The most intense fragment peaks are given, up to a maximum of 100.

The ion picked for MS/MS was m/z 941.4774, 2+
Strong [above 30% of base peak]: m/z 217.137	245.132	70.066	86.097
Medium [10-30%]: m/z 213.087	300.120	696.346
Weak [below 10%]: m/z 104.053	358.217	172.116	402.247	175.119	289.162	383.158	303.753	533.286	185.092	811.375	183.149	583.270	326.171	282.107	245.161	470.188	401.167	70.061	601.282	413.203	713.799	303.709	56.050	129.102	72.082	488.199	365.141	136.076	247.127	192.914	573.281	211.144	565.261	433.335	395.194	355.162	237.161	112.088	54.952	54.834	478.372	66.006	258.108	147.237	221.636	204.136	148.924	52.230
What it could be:
  MILPDSTSLLDYMLNR - 0.99
Precursor mass error: +1.4 ppm; Share of listed intensity explained: 85%; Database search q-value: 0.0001; Observed mass: 1880.940 Da; Residues whose order the peaks leave open: M1-I2, P4-L10
Identified fragments:
175.119,y1
289.162,y2
402.247,y3
533.286,y4
696.346,y5
811.375,y6
245.132,b2
358.217,b3
217.137,a2
183.149,internal LP-CO
185.092,internal PD-CO
211.144,internal LP
213.087,internal PD
282.107,internal PDS-H2O
300.120,internal PDS
326.171,internal LPD
401.167,internal PDST
413.203,internal LPDS
488.199,internal PDSTS
601.282,internal PDSTSL
70.066,immonium P
86.097,immonium L/I
104.053,immonium M
112.088,immonium R-NH3
136.076,immonium Y

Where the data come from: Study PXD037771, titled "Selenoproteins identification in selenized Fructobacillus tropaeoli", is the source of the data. The sample analysed here came from Fructobacillus tropaeoli. The sample: strain: CRL 2034; material: cell-free extract; medium: MRSf; time: 24 h growth; extract: size-exclusion chromatography selenium peak fraction, trypsin digest. The peptides result from digestion with trypsin. The instrument was Q Exactive HF, and the fragmentation method was HCD.